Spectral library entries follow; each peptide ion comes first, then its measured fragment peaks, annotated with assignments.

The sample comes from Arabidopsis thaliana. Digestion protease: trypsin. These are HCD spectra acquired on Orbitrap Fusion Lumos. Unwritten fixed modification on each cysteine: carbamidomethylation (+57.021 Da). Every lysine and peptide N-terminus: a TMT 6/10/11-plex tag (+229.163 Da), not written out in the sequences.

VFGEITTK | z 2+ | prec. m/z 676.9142
* 110.071; 29
* 112.087; 21
* 114.066; 16
* 118.510; 24
* 120.081; 24 imm. F
* 132.841; 28
* 136.076; 99
* 158.093; 46
* 161.483; 22
* 172.442; 22
* 173.150; 52
* 175.119; 254
* 175.156; 49
* 177.676; 22
* 178.305; 108
* 178.315; 213
* 188.160; 69
* 213.087; 28
* 223.079; 25
* 226.132; 26
* 229.130; 50
* 230.157; 30
* 230.160; 17
* 230.170; 1000 cleaved tag
* 235.107; 38
* 236.146; 27
* 246.156; 46
* 248.181; 52
* 295.941; 31
* 301.207; 34
* 301.244; 223 a1
* 315.260; 176
* 329.239; 302 b1
* 334.140; 29 internal FGE
* 341.146; 103
* 342.252; 29
* 343.255; 232
* 376.277; 191 y1
* 392.195; 43
* 409.220; 45
* 426.179; 28
* 462.327; 41
* 476.308; 96 b2
* 477.323; 102 y2
* 490.324; 201
* 519.269; 51
* 520.252; 76
* 533.328; 38 b3
* 537.279; 608
* 576.370; 46
* 578.372; 196 y3
* 578.420; 35
* 604.367; 427
* 633.303; 30
* 634.374; 42 a4
* 654.902; 45
* 662.372; 241 b4
* 668.349; 75
* 668.408; 40
* 691.457; 112 y4
* 738.409; 38
* 743.449; 50
* 748.464; 32
* 749.358; 193
* 775.456; 116 b5
* 808.414; 37
* 816.317; 36
* 816.445; 476
* 833.471; 31
* 846.375; 77
* 851.494; 47
* 863.400; 99
* 876.503; 78 b6
* 877.518; 175 y6
* 916.511; 44
* 944.504; 231
* 949.554; 36 a7
* 977.547; 42 b7
* 1010.470; 297
* 1024.474; 36
* 1024.588; 359 y7
* 1035.897; 28
* 1051.603; 31
* 1056.989; 27
* 1107.570; 50
* 1123.546; 106
* 1123.658; 64
* 1157.081; 32
* 1178.561; 37
* 1180.567; 39
* 1193.676; 47
* 1194.575; 83
* 1194.689; 148
* 1195.586; 300
* 1195.695; 286
* 1196.590; 326
P(correct): 99%

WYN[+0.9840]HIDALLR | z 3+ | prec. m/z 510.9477
* 110.071; 617 imm. H
* 110.076; 26
* 112.087; 20 imm. R-17
* 120.081; 139
* 136.076; 86 imm. Y
* 156.077; 63
* 158.092; 41 y1-17
* 159.092; 28 imm. W
* 175.119; 243 y1
* 175.156; 19
* 178.305; 71
* 178.315; 108
* 187.072; 23 internal DA
* 200.103; 28
* 201.123; 23 internal ID-28
* 207.088; 21
* 223.156; 47 internal HI-28
* 225.098; 60 internal N[+0.9840]H-28
* 229.119; 33 internal ID
* 230.170; 222 cleaved tag
* 233.165; 21
* 248.181; 22
* 251.151; 34 internal HI
* 253.093; 20 internal N[+0.9840]H
* 271.177; 96 y2-17
* 276.163; 27
* 286.141; 19
* 288.203; 30 y2
* 300.156; 129 internal IDA
* 315.259; 19
* 329.146; 33
* 329.239; 28
* 335.124; 19
* 343.255; 51
* 376.276; 144
* 379.202; 19
* 384.261; 33 y3-17
* 386.167; 27
* 388.255; 45 a1
* 392.698; 18
* 393.201; 340
* 401.287; 63 y3
* 401.703; 27
* 402.206; 611
* 402.237; 19
* 407.199; 151 b4-18(2+)
* 413.240; 43 internal IDAL
* 415.701; 32
* 416.204; 503 b4(2+)
* 416.251; 147 b1
* 419.251; 149 y7(2+)
* 433.297; 33
* 440.307; 19
* 447.313; 61
* 458.283; 27
* 458.748; 27
* 459.243; 17
* 464.262; 18
* 468.259; 26
* 472.325; 549 y4
* 483.314; 32
* 489.361; 34
* 492.794; 18
* 504.944; 87 parent-18(3+)
* 505.279; 178
* 521.254; 71 b6-18(2+)
* 523.345; 120
* 530.259; 145 b6(2+)
* 545.276; 19
* 551.317; 25 a2
* 556.772; 38 b7-18(2+)
* 562.341; 74
* 565.778; 75 b7(2+)
* 570.325; 51 y5-17
* 577.346; 33
* 579.314; 143 b2
* 587.352; 1000 y5
* 588.430; 29
* 596.342; 47
* 597.330; 72
* 603.339; 42
* 621.345; 34
* 622.354; 47
* 648.336; 110
* 675.424; 23
* 690.429; 21
* 693.337; 50
* 693.451; 75
* 694.341; 874 b3
* 700.436; 651 y6
* 710.421; 35
* 749.403; 20
* 813.389; 197 b4-18
* 822.495; 31
* 824.362; 26
* 831.399; 197 b4
* 837.496; 57 y7
* 903.474; 19
* 952.522; 38 y8
* 1115.583; 26 y9
P(correct): 99%